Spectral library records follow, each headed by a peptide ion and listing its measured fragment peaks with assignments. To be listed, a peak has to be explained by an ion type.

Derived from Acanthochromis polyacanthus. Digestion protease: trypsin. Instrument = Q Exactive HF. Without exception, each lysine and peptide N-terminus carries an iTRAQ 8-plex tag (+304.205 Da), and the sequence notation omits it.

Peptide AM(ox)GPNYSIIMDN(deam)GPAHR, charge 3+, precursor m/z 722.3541
110.07;3297[immonium H]  112.09;660[immonium R-NH3]  136.08;5570[immonium Y]  175.12;4807[y1]
212.10;1193[PN internal]  269.12;423[GPN internal]  305.21;2481[intact tag]  312.18;754[y2]
376.25;3425[b1]  480.26;1139[y4]  520.27;888[y5-NH3]  523.28;2736[b2]
537.29;9999[y5]  580.30;1623[b3]  652.31;4054[y6]  767.34;2643[y7]
791.40;2768[b5]  898.38;2315[y8]  1011.47;1786[y9]  1023.49;2163[b7-H2O]
1041.50;1390[b7]  1124.56;423[y10]  1154.57;892[b8]
Estimated confidence: 0.99

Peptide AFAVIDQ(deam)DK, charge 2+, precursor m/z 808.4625
305.21;4547[intact tag]  348.25;1179[a1]  376.25;9999[b1]  451.32;8449[y1]
495.32;1423[a2]  523.32;4105[b2]  566.35;2068[y2]  594.35;6235[b3]
665.43;904[a4]  677.38;717[y3-H2O]  693.42;4597[b4]  695.39;1850[y3]
806.51;1394[b5]  921.53;2243[b6]  923.50;1540[y5]  1022.58;840[y6]
1050.57;540[b7]  1093.61;914[y7]  1165.60;1346[b8]  1240.68;1210[y8]
Estimated confidence: 0.99